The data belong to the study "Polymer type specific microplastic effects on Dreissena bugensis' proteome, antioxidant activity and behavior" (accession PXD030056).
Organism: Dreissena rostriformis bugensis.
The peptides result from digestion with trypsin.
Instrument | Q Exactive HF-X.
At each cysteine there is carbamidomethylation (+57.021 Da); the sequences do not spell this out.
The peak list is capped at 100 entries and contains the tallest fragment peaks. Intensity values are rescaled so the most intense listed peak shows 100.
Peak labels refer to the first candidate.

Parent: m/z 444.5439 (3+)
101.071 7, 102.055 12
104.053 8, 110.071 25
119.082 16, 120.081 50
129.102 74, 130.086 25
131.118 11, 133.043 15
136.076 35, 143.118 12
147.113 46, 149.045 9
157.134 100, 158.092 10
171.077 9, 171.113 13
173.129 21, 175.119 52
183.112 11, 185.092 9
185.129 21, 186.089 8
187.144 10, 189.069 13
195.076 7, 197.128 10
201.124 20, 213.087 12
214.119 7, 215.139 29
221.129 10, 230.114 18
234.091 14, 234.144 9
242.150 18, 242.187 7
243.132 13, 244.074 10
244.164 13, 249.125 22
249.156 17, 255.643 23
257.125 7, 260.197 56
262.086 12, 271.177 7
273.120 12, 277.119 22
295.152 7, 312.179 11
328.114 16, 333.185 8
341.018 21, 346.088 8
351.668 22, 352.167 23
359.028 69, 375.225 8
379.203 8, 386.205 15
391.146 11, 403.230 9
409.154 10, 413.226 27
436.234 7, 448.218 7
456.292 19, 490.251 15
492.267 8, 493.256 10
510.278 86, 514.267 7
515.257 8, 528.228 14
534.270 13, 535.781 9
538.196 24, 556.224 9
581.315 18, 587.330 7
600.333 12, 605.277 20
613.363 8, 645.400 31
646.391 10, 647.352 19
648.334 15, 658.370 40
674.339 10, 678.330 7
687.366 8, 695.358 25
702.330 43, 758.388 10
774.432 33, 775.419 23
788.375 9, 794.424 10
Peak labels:
ion	m/z
imm. E	102.055
imm. H	110.071
imm. F	120.081
a1	133.043
y1-NH3	158.092
y1	175.119
a2	234.091
b2-H2O	244.074
y4^2	255.643
b2	262.086
y2-NH3	295.152
y2	312.179
b3-H2O	391.146
b3	409.154
y3	413.226
y4-H2O	492.267
y4-NH3	493.256
y4	510.278
b4	538.196
y5	581.315
y6-NH3	678.330
y6	695.358
y7	794.424
Match: CTFEVNAPTHR
Confidence: almost certain
Modifications: only the fixed ones | Neutral mass: 1330.610 Da | Order taken from the database: C1-T2